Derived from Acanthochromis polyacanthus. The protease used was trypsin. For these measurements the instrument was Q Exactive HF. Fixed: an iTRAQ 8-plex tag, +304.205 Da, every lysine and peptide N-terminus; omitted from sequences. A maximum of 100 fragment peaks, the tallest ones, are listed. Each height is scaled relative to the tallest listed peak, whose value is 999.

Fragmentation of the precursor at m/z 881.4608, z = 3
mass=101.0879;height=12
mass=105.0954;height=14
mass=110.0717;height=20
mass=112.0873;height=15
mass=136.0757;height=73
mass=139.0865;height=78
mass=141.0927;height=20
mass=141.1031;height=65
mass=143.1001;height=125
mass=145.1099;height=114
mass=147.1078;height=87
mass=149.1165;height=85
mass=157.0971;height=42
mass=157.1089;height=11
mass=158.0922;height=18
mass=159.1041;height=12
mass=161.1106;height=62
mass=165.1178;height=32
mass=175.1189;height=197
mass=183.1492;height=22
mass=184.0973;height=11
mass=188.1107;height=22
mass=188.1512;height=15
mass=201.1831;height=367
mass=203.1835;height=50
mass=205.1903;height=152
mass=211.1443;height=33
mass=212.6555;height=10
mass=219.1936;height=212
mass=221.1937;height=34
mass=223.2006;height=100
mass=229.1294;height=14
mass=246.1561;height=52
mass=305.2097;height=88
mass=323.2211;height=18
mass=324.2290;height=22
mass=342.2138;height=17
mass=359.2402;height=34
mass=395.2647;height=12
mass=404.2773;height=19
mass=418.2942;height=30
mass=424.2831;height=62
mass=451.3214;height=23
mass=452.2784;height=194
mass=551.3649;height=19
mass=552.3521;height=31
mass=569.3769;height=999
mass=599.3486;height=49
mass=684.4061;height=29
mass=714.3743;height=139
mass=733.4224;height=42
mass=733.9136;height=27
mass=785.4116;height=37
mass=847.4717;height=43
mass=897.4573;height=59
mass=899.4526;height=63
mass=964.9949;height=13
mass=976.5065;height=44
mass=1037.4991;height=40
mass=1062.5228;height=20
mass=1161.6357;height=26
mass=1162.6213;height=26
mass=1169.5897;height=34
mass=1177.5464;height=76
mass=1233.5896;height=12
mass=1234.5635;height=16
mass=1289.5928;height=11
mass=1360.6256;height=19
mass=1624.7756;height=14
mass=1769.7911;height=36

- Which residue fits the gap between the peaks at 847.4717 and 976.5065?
  A gap of 129.0348 fits glutamate (E), residue mass 129.0426.

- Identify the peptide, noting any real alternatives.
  {"FFDANYDGKEYDPLLAR": 0.99}

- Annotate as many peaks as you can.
  175.1189 y1, 246.1561 y2, 359.2402 y3, 569.3769 y5, 684.4061 y6, 847.4717 y7, 976.5065 y8, 733.4224 y10²⁺, 964.9949 y14²⁺, 452.2784 b1, 599.3486 b2, 714.3743 b3, 785.4116 b4, 899.4526 b5, 1062.5228 b6, 1177.5464 b7, 1234.5635 b8, 1037.4991 b12²⁺, 157.1089 y1-H2O, 158.0922 y1-NH3, 229.1294 y2-NH3, 342.2138 y3-NH3, 552.3521 y5-NH3, 424.2831 a1, 183.1492 internal PL-CO, 211.1443 internal PL, 324.2290 internal PLL, 395.2647 internal PLLA, 112.0873 immonium R-NH3, 136.0757 immonium Y, 305.2097 whole tag

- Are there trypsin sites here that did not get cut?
  1 altogether: after K9.

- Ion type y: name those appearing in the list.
  y1, y2, y3, y5, y6, y7, y8, y10 and y14.

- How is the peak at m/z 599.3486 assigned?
  Identity of m/z 599.3486: b2 - the first 2 residues (FF), charge 1+.

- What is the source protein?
  Microtubule-associated protein RP/EB family member 3 (A0A3Q1HUN0), residues 114 to 130.